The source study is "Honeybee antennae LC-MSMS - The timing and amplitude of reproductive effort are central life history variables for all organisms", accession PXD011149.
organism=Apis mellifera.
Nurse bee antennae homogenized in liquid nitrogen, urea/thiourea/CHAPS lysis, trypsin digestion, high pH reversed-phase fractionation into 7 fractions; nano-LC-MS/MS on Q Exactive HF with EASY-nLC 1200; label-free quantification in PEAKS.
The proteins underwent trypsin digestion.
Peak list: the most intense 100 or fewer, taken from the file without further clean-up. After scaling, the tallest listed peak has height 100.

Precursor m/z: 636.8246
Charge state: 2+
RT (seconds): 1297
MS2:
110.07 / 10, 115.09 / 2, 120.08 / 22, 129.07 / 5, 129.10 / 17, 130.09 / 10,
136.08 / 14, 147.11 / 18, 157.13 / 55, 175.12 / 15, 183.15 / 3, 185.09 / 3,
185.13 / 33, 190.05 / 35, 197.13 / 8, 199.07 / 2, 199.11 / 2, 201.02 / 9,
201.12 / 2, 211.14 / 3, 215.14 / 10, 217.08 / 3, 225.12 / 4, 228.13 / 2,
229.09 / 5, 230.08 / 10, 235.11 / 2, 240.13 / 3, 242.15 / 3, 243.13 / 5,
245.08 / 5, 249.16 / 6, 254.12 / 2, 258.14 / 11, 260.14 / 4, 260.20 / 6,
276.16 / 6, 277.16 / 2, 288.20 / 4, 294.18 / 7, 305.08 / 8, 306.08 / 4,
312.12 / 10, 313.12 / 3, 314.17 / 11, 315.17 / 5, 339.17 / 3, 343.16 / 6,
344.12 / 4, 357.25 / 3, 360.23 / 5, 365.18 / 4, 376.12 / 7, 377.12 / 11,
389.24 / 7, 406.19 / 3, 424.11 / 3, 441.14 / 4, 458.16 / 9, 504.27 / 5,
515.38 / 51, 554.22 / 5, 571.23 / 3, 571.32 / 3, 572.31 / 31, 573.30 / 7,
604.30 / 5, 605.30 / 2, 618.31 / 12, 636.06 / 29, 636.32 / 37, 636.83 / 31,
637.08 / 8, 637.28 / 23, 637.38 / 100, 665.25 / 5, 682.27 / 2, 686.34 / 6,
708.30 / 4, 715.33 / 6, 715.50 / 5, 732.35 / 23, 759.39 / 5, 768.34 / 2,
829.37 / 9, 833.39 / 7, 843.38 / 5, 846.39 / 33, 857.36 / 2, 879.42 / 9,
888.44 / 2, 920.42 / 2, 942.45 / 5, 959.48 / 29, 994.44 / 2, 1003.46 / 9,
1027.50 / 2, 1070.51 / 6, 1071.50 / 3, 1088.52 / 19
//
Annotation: y1 (147.11) | y2 (276.16) | y3 (389.24) | y4 (504.27) | y5 (618.31) | y6 (732.35) | y7 (846.39) | y8 (959.48) | y9 (1088.52) | b2 (185.13) | b3 (314.17) | y1-H2O (129.10) | y1-NH3 (130.09) | y2-H2O (258.14) | y6-NH3 (715.33) | y7-NH3 (829.37) | y8-NH3 (942.45) | y9-H2O (1070.51) | a2 (157.13) | internal NDI (343.16) | internal NND (344.12) | internal NNND (458.16) | y2 M+1 (277.16)
Rank 1: ALELNNNDIEK
Assignment confidence: 0.99
Alternative assignments: none in contention
PTMs: none | Molecular formula: C53H89N15O21 | Calculated mass: 1271.6357 Da | Matched intensity: 33% | Bond coverage: 9 of 10 | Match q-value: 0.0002 | From protein: Elongation factor Ts, mitochondrial (408352, A0A7M7GU89) | Position in protein: 42-52 | Taxon: Apis mellifera